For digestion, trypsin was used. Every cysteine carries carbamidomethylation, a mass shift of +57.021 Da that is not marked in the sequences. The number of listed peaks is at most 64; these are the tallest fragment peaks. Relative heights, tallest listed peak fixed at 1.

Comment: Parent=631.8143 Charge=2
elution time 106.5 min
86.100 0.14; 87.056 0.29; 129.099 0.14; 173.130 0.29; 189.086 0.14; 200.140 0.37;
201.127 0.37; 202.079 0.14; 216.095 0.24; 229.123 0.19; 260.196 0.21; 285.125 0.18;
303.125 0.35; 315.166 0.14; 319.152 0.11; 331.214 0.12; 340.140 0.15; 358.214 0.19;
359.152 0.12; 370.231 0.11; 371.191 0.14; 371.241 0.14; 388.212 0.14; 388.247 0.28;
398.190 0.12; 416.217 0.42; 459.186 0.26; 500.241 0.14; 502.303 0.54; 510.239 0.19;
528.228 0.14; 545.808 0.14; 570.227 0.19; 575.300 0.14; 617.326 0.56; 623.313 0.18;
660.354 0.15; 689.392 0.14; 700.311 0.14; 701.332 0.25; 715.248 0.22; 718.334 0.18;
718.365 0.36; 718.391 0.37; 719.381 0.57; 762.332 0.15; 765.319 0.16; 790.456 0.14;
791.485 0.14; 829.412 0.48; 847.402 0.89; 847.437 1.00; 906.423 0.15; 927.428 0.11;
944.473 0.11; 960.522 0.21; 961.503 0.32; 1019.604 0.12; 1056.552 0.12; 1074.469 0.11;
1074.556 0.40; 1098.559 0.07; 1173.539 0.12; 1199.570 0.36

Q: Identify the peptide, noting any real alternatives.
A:
1. TSNIETDNQIK (prob. 0.99)

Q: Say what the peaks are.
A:
* 260.196 = y2
* 502.303 = y4
* 617.326 = y5
* 718.365 = y6
* 847.402 = y7
* 1074.556 = y9
* 189.086 = b2
* 303.125 = b3
* 416.217 = b4
* 829.412 = y7-H2O
* 1056.552 = y9-H2O
* 528.228 = b5-NH3
* 623.313 = prec-NH3++
* 315.166 = int SNI
* 459.186 = int TDNQ
* 87.056 = imm N

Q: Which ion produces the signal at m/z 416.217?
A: At m/z 416.217: b4, corresponding to the first 4 residues (TSNI), charge 1+.

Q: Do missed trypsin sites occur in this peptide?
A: It has none.

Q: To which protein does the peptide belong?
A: Protein of uncharacterized function (DUF874) (NCTC13338_00331, A0A377IQD7, Helicobacter pylori), residues 167 to 177 (shared; other genes: 1).